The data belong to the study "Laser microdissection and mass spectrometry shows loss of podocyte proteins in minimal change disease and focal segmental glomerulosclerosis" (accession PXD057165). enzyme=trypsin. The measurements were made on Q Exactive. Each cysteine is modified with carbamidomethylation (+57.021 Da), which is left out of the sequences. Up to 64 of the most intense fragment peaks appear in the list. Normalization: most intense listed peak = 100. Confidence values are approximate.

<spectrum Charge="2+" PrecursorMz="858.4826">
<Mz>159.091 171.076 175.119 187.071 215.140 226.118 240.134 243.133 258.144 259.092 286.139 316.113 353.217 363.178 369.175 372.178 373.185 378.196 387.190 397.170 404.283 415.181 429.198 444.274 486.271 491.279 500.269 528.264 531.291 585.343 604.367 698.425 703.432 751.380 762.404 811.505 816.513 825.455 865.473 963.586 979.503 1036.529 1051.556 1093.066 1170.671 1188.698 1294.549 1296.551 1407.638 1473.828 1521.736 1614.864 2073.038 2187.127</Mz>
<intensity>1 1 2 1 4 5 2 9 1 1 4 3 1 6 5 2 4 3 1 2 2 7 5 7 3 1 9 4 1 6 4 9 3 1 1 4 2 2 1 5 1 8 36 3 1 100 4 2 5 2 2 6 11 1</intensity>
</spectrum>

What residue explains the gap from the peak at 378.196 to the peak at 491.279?
Observed 113.083, residue mass 113.084, matched to leucine or isoleucine (L/I).

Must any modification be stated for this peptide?
The answer is no.

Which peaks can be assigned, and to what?
y4 378.196 | y5 491.279 | y6 604.367 | y7 703.432 | y8 816.513 | y9 963.586 | y11 1188.698 | y14 1473.828 | b2 243.133 | b3 372.178 | b4 429.198 | b5 528.264 | y11-H2O 1170.671 | a2 215.140 | a5 500.269 | int(EG) 187.071 | int(PQ) 226.118 | int(EE) 259.092 | int(EGV) 286.139 | int(EEG) 316.113 | int(PQF) 373.185 | int(EEGV) 415.181 | int(PQFL) 486.271 | int(PQFLVL) 698.425

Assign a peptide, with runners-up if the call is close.
IEEGVPQFLVLISSGK, 99%

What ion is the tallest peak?
m/z 1188.698 is due to y11, that is, the last 11 residues (PQFLVLISSGK), charge 1+.